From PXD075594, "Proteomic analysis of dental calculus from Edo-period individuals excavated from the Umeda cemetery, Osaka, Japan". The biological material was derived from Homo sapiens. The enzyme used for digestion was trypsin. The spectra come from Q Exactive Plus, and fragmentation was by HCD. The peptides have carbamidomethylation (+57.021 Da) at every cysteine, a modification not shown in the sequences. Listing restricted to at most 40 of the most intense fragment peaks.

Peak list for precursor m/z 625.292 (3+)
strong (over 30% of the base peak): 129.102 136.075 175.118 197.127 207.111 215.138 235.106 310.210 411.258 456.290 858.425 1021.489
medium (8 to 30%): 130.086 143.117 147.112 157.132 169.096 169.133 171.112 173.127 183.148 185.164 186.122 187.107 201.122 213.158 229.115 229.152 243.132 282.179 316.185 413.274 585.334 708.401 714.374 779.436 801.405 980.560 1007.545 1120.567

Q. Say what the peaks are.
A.
* 136.075 = imm Y
* 858.425 = y8
* 207.111 = a2
* 456.290 = y4
* 1021.489 = y9
* 235.106 = b2
* 175.118 = y1
* 585.334 = y5
* 801.405 = y7
* 714.374 = y6
* 282.179 = internal PLA

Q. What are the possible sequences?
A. {"SFVDASM(ox)VYGSEEPLAR": "near certain"}

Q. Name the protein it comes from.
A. Myeloperoxidase (MPO, P05164), residues 335 to 351.

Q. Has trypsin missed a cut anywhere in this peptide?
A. None.

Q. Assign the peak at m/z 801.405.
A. You are looking at y7 at m/z 801.405, which corresponds to the last 7 residues (SEEPLAR), charge 1+.